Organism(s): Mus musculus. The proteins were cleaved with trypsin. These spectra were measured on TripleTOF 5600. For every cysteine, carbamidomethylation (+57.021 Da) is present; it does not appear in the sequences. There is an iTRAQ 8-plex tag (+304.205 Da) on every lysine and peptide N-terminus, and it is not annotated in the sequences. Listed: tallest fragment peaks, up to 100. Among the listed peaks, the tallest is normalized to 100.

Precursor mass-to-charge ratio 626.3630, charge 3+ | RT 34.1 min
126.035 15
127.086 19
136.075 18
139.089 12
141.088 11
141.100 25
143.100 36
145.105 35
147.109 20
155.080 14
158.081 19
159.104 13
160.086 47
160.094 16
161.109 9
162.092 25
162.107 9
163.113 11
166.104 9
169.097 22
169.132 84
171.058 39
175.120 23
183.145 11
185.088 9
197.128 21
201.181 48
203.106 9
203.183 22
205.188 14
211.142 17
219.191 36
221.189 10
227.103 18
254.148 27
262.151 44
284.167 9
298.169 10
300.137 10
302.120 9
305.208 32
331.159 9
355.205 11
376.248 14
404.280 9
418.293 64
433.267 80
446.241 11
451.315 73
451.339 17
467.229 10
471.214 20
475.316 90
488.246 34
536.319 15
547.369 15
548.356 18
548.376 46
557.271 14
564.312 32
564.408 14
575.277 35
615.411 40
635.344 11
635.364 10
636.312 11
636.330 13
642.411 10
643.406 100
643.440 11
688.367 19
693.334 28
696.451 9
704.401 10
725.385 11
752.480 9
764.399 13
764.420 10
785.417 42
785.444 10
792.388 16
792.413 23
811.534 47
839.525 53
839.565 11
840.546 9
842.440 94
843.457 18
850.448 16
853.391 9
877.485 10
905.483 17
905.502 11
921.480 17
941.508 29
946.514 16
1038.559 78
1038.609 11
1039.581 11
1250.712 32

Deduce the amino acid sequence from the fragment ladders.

The precursor's neutral mass is 1876.067 Da, given m/z 626.3630 and charge 3+.

y series | from C-terminus | start H2O + H+ (19.018):
y1 175.120: +156.102 = R
y2 262.151: +87.031 = S
y4 488.246: +226.095 = a gap that fits E + P (order open)
y5 575.277: +87.031 = S
y6 688.367: +113.090 = L/I
y7 785.417: +97.050 = P
y8 842.440: +57.023 = G
y9 941.508: +99.068 = V
y10 1038.559: +97.051 = P
Between the last y ion and the whole peptide (MH+): 838.52 = an unread stretch

b ladder, read from the N-terminal end, beginning with a proton (1.007):
b1 418.293: +417.286 = L/I with the terminal +304.21
b2 475.316: +57.023 = G
b4 643.406: +168.090 = a gap that fits A + P (order open)
b6 839.525: +196.119 = a gap that fits P + V (order open)

Together the steps give LG[gap 168.090][gap 196.119]PVGPLS[gap 226.095]SR, with each open stretch written as its mass. I and L are not distinguished.

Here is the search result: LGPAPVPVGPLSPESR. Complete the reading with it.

The gap of 168.090 is PA, calculated 168.090.
The gap of 196.119 is PV, calculated 196.121.
The gap of 226.095 is PE, calculated 226.095.
Total: 1876.073 Da calculated, 1876.067 Da from the precursor.

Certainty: secure
Peak labels:
y1	175.120
int. PVG	254.148
y2	262.151
b1	418.293
y4-NH3	471.214
b2	475.316
y4	488.246
y5-H2O	557.271
y5	575.277
a4	615.411
b4	643.406
y6	688.367
y7	785.417
a6	811.534
b6	839.525
y8	842.440
y9	941.508
y10	1038.559